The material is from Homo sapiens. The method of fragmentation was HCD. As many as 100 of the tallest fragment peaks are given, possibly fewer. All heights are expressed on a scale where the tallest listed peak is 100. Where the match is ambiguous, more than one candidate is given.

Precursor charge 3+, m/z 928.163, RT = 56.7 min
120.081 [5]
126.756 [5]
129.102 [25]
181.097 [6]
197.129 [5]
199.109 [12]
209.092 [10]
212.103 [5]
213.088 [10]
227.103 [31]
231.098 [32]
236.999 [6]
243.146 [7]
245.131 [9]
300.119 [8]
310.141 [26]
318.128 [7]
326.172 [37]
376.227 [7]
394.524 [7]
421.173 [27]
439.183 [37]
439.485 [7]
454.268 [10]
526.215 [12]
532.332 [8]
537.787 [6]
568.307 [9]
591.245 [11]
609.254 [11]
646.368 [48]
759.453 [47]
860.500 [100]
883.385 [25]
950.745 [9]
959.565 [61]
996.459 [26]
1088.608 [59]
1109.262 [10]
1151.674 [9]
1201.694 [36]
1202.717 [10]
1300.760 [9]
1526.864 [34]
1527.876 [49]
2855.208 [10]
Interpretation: EPTESTQQLNKPEVLEVTLNRPFL
Match probability: 0.90
Close rivals: n/a
Mods: none
Formula: C123H200N32O41
Theoretical neutral mass: 2781.4549 Da
Backbone bonds with an ion: 11 of 23
Protein: Angiotensinogen (AGT, P01019)
Location: 429-452
Taxon: Homo sapiens
Order taken from the database: E1-P2, T3-K11, P12-E13, P22-L24
Matched peaks: 120.08 = imm F, 199.11 = a2, 209.09 = b2-H2O, 213.09 = int TE-H2O, 227.10 = b2, 231.10 = int TE, 243.15 = int NK, 245.13 = int PF, 300.12 = int TES-H2O, 310.14 = b3-H2O, 318.13 = int TES, 326.17 = int PEV, 376.23 = y3, 439.18 = b4-H2O, 454.27 = int KPEV, 526.22 = b5-H2O, 532.33 = y4, 646.37 = y5, 759.45 = y6, 860.50 = y7, 883.39 = b8-H2O, 959.57 = y8, 996.46 = b9-H2O, 1088.61 = y9, 1201.69 = y10, 1300.76 = y11, 1526.86 = y13, 1527.88 = y13 13C